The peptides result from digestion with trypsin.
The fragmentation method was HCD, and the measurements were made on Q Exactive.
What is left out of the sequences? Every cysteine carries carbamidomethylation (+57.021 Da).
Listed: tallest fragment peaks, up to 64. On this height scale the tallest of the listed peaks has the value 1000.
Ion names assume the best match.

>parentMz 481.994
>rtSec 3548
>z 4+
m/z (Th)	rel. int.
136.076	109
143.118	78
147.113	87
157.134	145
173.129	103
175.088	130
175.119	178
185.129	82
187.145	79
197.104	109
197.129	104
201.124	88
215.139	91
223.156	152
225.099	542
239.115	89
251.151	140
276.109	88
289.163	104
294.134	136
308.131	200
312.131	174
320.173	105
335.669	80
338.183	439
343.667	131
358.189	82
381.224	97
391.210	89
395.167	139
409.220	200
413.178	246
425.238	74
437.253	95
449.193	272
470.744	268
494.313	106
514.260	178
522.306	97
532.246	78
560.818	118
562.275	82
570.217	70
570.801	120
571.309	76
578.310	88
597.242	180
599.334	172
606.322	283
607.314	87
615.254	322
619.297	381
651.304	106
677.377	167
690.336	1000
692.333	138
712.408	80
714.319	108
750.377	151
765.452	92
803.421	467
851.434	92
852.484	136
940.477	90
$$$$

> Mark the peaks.
y6 = 690.336; y3^2 = 225.099; y7 = 803.421; internal-LSH = 338.183; y5 = 619.297; b5 = 615.254; y11^2 = 606.322; y3 = 449.193; y8^2 = 470.744; b4 = 413.178; internal-ALSH = 409.220; b5^2 = 308.131; b5-18 = 597.242; y1 = 175.119; y9^2 = 514.260; b3 = 312.131; internal-HI-28 = 223.156; internal-AL-28 = 157.134; internal-HI = 251.151; b4-18 = 395.167; y10^2 = 570.801; b6 = 714.319; internal-LSH-18 = 320.173; y2 = 289.163; internal-LS-28 = 173.129; y8 = 940.477; internal-HT = 239.115; internal-LS = 201.124; y4 = 562.275; internal-AL = 185.129

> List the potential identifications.
SSHTW(+15.99)VALSHIAGLCNR
Estimated confidence: 90%
Alternatives: -

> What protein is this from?
Sodium/potassium-transporting ATPase subunit alpha-3 (Atp1a3, Q6PIC6), residues 404 to 420.

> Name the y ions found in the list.
y1, y2, y3, y4, y5, y6, y7, y8, y9, y10 and y11.